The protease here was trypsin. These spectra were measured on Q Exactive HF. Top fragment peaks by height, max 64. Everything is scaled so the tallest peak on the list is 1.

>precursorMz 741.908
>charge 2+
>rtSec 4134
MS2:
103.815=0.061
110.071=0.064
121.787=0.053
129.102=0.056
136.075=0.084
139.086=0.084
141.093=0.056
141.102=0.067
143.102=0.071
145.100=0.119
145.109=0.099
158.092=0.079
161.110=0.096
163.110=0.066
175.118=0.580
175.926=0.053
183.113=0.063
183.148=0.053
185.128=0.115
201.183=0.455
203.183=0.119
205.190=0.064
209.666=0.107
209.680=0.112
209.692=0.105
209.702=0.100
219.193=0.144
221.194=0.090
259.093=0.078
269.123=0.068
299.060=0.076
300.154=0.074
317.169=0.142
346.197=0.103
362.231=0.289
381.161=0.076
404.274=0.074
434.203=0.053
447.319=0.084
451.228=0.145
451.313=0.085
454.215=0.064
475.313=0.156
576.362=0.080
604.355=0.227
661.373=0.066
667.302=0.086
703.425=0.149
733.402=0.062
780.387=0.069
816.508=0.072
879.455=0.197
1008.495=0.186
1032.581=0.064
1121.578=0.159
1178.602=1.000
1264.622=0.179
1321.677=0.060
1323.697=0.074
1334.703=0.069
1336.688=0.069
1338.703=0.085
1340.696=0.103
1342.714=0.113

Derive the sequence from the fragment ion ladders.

At charge 2+, a precursor m/z of 741.908 gives a neutral mass of 1481.801 Da.

y fragments, read from the C-terminus, starting with one water and one proton (19.018):
y1 175.118: +156.100 = R
y3 451.228: +276.110 = a gap, perhaps E + F
y5 667.302: +216.074 = a gap, perhaps D + T, or E + S
y6 780.387: +113.085 = L/I
y7 879.455: +99.068 = V
y8 1008.495: +129.040 = E
y9 1121.578: +113.083 = L/I
What remains between the final y ion and the whole peptide (MH+)? 361.23 = G with the terminal +304.21

b series, read from the N-terminus, starting from a proton (1.007):
b1 362.231: +361.224 = G with the terminal +304.21
b2 475.313: +113.082 = L/I
b3 604.355: +129.042 = E
b4 703.425: +99.070 = V
b5 816.508: +113.083 = L/I
b7 1032.581: +216.073 = a gap, perhaps D + T, or E + S
Beyond the last b ion, up to the whole peptide (MH+, less water): 432.22 = a gap (residues unknown)

Putting the steps together: (+304.21)-GLEVL<216.073><276.110>R. This is not a full sequence. L is written for L/I.

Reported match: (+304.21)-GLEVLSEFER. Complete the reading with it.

- SE: calculated 216.075, observed 216.073
- FE: calculated 276.111, observed 276.110
Whole peptide: calculated 1481.803 Da, measured 1481.801.

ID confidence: 99%
Annotation:
m/z 175.118: y1
m/z 362.231: b1
m/z 604.355: b3
m/z 879.455: y7
m/z 1008.495: y8
m/z 1121.578: y9
m/z 475.313: b2
m/z 703.425: b4
m/z 451.228: y3
m/z 667.302: y5
m/z 447.319: a2
m/z 576.362: a3
m/z 158.092: y1-17
m/z 816.508: b5
m/z 780.387: y6
m/z 1032.581: b7
m/z 434.203: y3-17